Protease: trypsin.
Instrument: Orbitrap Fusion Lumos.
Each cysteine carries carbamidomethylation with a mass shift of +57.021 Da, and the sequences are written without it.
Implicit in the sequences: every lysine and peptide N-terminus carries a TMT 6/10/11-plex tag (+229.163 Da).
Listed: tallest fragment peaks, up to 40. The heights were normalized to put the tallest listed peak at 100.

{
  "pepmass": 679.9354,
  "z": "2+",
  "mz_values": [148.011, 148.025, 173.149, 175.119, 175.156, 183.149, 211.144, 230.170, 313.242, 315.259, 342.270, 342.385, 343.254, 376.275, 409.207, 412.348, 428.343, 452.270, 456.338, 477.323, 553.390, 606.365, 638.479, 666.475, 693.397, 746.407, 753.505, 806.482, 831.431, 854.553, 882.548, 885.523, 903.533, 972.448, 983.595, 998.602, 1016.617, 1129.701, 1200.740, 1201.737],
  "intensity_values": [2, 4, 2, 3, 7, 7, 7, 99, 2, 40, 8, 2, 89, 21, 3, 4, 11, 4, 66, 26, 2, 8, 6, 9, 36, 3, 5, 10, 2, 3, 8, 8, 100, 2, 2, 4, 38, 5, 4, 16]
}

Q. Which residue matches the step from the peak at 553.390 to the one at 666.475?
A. Difference 113.085, in line with leucine or isoleucine (L/I) (residue mass 113.084).

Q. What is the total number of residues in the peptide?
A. Peptide length = 8 residues.

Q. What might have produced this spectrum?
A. ILPISETK
Probability correct: 99%

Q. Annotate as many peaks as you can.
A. 376.275 is y1, 477.323 is y2, 606.365 is y3, 693.397 is y4, 806.482 is y5, 903.533 is y6, 452.270 is y6²⁺, 1016.617 is y7, 343.254 is b1, 456.338 is b2, 553.390 is b3, 666.475 is b4, 753.505 is b5, 882.548 is b6, 983.595 is b7, 885.523 is y6-H2O, 998.602 is y7-H2O, 315.259 is a1, 428.343 is a2, 638.479 is a4, 854.553 is a6, 183.149 is internal-LP-CO, 211.144 is internal-LP, 230.170 is tag ion

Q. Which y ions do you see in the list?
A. y1, y2, y3, y4, y5, y6 and y7.

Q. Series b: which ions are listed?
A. b1, b2, b3, b4, b5, b6 and b7.